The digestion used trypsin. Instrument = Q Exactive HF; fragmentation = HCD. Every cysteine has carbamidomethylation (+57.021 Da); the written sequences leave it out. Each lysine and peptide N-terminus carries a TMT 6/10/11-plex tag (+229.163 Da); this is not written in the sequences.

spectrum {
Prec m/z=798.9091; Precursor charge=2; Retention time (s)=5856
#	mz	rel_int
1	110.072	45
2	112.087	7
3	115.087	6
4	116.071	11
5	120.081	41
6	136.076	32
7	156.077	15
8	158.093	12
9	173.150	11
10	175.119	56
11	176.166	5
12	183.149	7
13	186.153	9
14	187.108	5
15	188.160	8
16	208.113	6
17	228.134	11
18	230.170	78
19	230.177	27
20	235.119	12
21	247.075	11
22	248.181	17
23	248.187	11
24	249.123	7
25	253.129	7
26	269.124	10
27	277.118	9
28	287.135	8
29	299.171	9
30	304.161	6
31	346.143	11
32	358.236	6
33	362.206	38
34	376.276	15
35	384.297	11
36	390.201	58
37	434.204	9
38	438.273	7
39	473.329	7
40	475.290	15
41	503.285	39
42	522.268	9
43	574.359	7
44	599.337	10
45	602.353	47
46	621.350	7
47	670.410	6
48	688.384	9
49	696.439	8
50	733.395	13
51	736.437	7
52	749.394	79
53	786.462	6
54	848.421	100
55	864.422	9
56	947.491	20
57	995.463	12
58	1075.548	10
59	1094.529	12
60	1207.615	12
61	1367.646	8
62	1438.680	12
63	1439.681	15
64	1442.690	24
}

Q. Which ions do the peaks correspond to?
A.
| m/z | ion |
|---|---|
| 175.119 | y1+ +R |
| 304.161 | y2+ +E |
| 522.268 | y4+ +AF |
| 749.394 | y6+ +VQ |
| 864.422 | y7+ +D |
| 995.463 | y8+ +M |
| 1094.529 | y9+ +V |
| 1207.615 | y10+ +L |
| 390.201 | b1+ +C |
| 503.285 | b2+ +L |
| 602.353 | b3+ +V |
| 733.395 | b4+ +M |
| 848.421 | b5+ +D |
| 947.491 | b6+ +V |
| 1075.548 | b7+ +Q |
| 158.093 | y1-NH3+ |
| 287.135 | y2-NH3+ |
| 434.204 | y3-NH3+ |
| 362.206 | a1+ |
| 475.290 | a2+ |
| 574.359 | a3+ |
| 228.134 | VQ internal |
| 247.075 | MD internal |
| 249.123 | FE-CO internal |
| 277.118 | FE internal |
| 299.171 | VQA internal |
| 346.143 | VMD internal |
| 112.087 | R-NH3 immonium |
| 120.081 | F immonium |
| 230.170 | whole tag |

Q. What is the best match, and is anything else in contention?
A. CLVMDVQAFER
Conf.: very high, 99%

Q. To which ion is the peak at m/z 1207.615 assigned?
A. It is y10+ at m/z 1207.615: the last 10 residues (LVMDVQAFER), charge 1+.

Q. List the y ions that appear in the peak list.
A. y1, y2, y4, y6, y7, y8, y9 and y10.

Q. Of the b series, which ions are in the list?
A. b1, b2, b3, b4, b5, b6 and b7.